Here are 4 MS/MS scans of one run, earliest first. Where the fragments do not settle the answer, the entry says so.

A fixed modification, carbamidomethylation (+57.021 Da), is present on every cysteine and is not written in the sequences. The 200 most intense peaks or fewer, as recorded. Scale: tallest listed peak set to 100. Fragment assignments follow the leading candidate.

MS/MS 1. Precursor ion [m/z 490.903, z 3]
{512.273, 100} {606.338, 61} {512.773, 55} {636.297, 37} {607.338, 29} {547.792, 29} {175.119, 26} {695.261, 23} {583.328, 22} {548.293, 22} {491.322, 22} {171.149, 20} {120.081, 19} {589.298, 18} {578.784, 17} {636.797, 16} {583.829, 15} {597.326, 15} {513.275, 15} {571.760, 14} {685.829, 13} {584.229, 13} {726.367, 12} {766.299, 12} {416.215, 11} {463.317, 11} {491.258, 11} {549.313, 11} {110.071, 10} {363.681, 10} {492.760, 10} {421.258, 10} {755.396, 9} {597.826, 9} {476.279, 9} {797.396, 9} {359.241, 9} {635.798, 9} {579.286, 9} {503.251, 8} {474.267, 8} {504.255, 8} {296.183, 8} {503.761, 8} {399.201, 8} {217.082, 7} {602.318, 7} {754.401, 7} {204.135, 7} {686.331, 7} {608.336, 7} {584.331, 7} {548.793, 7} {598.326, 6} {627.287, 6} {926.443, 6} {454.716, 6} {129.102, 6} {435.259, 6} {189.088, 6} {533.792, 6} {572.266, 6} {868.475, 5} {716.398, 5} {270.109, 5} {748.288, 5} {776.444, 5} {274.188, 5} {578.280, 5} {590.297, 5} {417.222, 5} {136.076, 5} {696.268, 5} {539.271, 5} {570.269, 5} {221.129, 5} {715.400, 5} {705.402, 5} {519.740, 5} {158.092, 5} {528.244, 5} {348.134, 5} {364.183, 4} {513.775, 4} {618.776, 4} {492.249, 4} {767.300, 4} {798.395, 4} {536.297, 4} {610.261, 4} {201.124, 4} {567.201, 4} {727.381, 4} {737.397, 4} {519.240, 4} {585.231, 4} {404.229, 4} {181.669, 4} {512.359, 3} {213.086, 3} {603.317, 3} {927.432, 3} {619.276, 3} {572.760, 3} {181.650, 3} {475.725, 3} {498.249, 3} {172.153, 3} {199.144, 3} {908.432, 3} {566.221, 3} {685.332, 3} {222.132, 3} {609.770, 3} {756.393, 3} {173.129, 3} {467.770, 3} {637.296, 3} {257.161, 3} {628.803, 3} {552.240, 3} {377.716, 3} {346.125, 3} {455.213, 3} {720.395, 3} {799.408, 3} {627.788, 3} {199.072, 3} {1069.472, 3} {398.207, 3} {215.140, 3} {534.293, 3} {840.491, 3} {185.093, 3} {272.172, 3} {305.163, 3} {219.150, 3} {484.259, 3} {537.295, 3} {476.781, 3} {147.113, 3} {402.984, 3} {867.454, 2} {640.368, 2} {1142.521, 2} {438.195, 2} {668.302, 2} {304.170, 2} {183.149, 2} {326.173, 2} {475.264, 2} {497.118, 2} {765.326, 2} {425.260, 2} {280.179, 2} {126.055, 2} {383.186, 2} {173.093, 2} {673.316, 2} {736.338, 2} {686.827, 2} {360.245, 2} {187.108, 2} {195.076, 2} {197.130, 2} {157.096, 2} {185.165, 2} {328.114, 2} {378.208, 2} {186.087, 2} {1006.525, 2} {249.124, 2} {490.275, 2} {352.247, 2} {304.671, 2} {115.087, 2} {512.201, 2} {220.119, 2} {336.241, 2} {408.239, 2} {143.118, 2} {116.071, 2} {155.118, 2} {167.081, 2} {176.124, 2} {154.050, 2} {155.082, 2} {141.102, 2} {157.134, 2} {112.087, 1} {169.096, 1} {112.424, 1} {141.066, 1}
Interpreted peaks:
y_1 175.119
y_2 274.188
y_3 421.258
y_5 549.313
y_6 606.338
y_7 705.402
y_8 776.444
b_2 199.144
b_6 567.201
b_7 695.261
b_8 766.299
y_1-NH3 158.092
y_2-NH3 257.161
y_3-NH3 404.229
y_4-NH3 475.264
b_8-H2O 748.288
a_2 171.149
int. GGA 186.087
imm. R-NH3 112.087
imm. F 120.081
a_2 isotope 172.153
y_1 isotope 176.124
y_6 isotope 607.338
y_6 2nd isotope 608.336
b_7 isotope 696.268
b_8 isotope 767.300
Matches:
  VVDGDGQAVGGAFVR with an aluminium ion in place of three protons (+23.958 Da) (unlocalised) (probable)

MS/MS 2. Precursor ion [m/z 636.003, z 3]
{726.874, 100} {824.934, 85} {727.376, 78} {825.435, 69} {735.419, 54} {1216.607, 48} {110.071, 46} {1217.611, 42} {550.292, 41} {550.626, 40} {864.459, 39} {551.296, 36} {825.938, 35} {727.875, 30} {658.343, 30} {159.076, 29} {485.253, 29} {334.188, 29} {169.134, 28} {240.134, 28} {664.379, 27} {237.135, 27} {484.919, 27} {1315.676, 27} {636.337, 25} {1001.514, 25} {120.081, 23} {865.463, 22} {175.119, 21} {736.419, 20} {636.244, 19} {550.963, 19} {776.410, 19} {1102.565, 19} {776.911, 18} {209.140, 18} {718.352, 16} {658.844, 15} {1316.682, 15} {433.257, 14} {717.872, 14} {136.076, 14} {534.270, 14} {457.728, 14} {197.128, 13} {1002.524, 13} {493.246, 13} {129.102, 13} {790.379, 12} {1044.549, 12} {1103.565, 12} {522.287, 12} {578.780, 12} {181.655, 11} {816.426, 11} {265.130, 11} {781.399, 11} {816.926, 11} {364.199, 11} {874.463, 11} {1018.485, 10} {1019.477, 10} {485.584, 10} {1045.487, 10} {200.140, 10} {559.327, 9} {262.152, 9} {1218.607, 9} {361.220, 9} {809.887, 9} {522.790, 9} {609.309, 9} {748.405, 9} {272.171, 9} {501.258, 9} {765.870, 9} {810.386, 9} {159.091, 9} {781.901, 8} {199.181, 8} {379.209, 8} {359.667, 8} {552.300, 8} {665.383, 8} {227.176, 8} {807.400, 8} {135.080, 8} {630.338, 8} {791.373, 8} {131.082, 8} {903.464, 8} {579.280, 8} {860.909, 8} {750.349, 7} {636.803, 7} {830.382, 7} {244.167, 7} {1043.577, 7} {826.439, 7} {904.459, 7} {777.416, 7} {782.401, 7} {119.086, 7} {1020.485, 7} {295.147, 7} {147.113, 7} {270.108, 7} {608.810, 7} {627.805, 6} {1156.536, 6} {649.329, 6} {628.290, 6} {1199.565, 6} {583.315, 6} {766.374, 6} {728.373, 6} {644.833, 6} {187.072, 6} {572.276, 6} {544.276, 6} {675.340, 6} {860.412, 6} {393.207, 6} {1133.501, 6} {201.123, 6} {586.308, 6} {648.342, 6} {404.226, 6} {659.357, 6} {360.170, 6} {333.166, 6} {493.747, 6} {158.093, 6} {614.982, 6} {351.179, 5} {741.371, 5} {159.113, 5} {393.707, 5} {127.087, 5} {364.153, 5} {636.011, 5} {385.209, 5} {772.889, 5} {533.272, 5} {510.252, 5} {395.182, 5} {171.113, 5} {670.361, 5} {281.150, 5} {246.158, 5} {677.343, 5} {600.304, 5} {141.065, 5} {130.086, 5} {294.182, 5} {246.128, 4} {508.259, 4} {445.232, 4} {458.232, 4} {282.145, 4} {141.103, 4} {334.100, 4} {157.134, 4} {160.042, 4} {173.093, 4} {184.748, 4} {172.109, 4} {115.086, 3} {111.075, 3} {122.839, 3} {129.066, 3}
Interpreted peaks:
y_1 175.119
y_2 262.152
y_3 361.220
y_5 664.379
y_6 735.419
y_7 864.459
y_8 1001.514
y_8++ 501.258
y_9 1102.565
y_10 1216.607
y_10++ 608.810
y_11 1315.676
y_11++ 658.343
y_12++ 726.874
y_13++ 776.410
y_14++ 824.934
y_14+++ 550.292
y_15++ 874.463
y_15+++ 583.315
b_2 159.076
y_1-NH3 158.093
y_3-H2O++ 172.109
y_4-NH3 534.270
y_11-H2O++ 649.329
y_12-H2O++ 717.872
y_12-NH3++ 718.352
y_14-NH3++ 816.426
b_2-H2O 141.065
b_3-H2O 240.134
a_2 131.082
int. VP-CO 169.134
int. VP 197.128
int. VH-CO 209.140
int. VH 237.135
int. PVH 334.188
int. HVN 351.179
int. VPVH 433.257
imm. H 110.071
imm. W 159.091
imm. H isotope 111.075
y_14+++ isotope 550.626
y_14+++ 2nd isotope 550.963
y_14+++ 3rd isotope 551.296
y_10++ isotope 609.309
y_11++ isotope 658.844
y_5 isotope 665.383
y_12++ isotope 727.376
y_12++ 2nd isotope 727.875
y_12++ 3rd isotope 728.373
y_6 isotope 736.419
y_13++ isotope 776.911
y_13++ 2nd isotope 777.416
y_14-NH3++ isotope 816.926
y_14++ isotope 825.435
y_14++ 2nd isotope 825.938
y_14++ 3rd isotope 826.439
y_7 isotope 865.463
y_8 isotope 1002.524
y_9 isotope 1103.565
y_10 isotope 1217.611
y_10 2nd isotope 1218.607
y_11 isotope 1316.682
Matches:
  ASVPVHVNTHEALW(+3.99)VSR (probable)

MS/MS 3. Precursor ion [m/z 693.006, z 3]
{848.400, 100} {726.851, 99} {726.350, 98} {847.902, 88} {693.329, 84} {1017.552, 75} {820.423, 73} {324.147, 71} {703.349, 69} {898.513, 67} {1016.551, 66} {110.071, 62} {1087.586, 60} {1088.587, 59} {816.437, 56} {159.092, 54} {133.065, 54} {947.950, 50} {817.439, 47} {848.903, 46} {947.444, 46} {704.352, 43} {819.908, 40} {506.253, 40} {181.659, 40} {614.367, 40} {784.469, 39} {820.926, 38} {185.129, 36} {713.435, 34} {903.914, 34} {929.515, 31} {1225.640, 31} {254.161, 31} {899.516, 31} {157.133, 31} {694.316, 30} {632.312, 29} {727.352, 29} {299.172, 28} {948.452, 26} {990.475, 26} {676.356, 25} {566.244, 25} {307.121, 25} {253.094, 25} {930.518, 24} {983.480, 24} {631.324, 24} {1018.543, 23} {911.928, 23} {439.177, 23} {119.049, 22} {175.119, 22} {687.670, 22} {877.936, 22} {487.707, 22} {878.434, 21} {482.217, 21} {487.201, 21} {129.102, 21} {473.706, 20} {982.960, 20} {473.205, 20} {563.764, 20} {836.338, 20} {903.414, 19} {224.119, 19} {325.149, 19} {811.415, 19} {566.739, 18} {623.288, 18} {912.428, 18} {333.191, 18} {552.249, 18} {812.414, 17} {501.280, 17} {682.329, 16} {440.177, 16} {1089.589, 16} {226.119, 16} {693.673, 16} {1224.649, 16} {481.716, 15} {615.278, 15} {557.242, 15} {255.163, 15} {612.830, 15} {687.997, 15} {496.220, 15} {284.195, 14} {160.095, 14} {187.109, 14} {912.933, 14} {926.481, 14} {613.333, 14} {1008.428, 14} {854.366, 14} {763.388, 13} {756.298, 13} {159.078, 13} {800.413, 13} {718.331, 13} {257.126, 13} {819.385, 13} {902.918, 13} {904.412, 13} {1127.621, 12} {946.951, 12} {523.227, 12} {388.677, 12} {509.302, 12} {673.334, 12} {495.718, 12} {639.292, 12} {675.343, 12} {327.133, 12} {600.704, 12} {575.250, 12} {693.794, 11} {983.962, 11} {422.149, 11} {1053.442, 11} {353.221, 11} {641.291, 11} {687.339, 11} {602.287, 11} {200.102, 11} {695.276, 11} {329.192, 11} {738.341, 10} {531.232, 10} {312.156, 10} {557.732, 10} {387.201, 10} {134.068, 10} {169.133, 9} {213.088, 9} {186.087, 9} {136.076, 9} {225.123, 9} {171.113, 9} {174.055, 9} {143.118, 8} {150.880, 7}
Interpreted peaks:
y_1 175.119
y_5 632.312
y_6 703.349
y_7 816.437
y_8 929.515
y_9 1016.551
y_10 1087.586
y_11 1224.649
y_11++ 612.830
b_2 324.147
b_3 439.177
b_7++ 495.718
b_8++ 531.232
y_5-NH3 615.278
y_14-NH3++ 811.415
precursor-NH3+++ 687.339
imm. H 110.071
imm. W 159.092
imm. W isotope 160.095
b_2 isotope 325.149
b_7++ isotope 496.220
y_11++ isotope 613.333
precursor-NH3+++ isotope 687.670
y_6 isotope 704.352
y_7 isotope 817.439
y_8 isotope 930.518
y_9 isotope 1017.552
y_10 isotope 1088.587
y_10 2nd isotope 1089.589
Matches:
  WHDPW(+31.99)VHASLLAQNNTR (probable)

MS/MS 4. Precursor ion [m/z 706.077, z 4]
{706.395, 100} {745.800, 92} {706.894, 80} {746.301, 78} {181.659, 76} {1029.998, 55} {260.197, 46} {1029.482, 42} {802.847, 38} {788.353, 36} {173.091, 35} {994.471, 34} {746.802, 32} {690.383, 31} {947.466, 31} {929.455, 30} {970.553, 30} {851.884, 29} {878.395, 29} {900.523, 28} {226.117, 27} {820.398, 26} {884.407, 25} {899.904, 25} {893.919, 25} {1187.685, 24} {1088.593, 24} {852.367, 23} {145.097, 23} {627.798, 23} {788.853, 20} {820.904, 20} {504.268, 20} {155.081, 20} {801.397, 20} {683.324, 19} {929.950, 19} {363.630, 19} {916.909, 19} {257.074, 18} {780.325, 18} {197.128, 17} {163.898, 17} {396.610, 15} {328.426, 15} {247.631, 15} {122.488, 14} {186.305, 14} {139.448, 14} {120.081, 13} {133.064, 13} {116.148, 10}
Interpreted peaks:
y_2 260.197
y_4 504.268
y_15++ 820.398
y_16++ 893.919
y_17++ 929.455
y_19++ 1029.482
b_2 173.091
y_7-NH3 801.397
b_2-H2O 155.081
a_2 145.097
imm. F 120.081
y_15++ isotope 820.904
y_17++ isotope 929.950
Matches:
  ATEYNNAAEAFAAQLVTAEQSVEDLK with a calcium ion in place of two protons (+37.947 Da) (unlocalised) (possible)

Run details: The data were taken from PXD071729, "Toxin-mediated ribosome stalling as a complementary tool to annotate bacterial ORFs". The sample was taken from Mycobacterium tuberculosis H37Rv. The peptides result from digestion with trypsin. Measurements were performed with Orbitrap Eclipse as the instrument.